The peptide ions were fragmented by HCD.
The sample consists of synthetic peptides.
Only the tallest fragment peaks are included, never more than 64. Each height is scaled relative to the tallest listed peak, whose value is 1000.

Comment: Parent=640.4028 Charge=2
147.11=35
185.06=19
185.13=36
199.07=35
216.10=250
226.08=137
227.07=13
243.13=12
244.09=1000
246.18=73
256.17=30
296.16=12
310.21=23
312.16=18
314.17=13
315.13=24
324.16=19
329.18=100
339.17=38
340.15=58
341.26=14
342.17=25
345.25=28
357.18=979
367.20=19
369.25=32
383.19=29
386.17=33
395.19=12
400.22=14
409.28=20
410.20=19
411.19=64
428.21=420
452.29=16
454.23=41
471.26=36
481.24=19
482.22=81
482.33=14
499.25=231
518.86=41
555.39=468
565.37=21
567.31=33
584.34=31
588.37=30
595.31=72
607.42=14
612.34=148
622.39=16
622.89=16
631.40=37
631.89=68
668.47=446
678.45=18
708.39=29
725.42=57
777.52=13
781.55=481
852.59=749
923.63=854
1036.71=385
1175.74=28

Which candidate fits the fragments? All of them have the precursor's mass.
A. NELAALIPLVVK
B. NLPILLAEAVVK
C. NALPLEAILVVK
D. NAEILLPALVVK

A. Compare the matched b and y ions: 16 for A, 3 for B, 3 for C and 6 for D.

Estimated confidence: 0.99
Peak labels: 244.09 b2 | 357.18 b3 | 923.63 y9 | 852.59 y8 | 781.55 y7 | 555.39 y5 | 668.47 y6 | 428.21 b4 | 1036.71 y10 | 216.10 a2 | 499.25 b5 | 612.34 b6 | 226.08 b2-H2O | 329.18 a3 | 482.22 b5-NH3 | 246.18 y2 | 595.31 b6-NH3 | 631.89 parent-NH3++ | 411.19 b4-NH3 | 340.15 b3-NH3 | 725.42 b7 | 518.86 y10++ | 339.17 b3-H2O | 631.40 parent-H2O++ | 185.13 internal-LA | 471.26 a5 | 147.11 y1 | 369.25 internal-LAAL | 584.34 a6 | 256.17 internal-LAA | 708.39 b7-NH3 | 345.25 y3 | 310.21 internal-PLV | 409.28 internal-PLVV | 410.20 b4-H2O | 481.24 b5-H2O | 400.22 a4 | 314.17 internal-ELA | 227.07 b2-NH3 | 243.13 internal-EL | 296.16 internal-ELA-H2O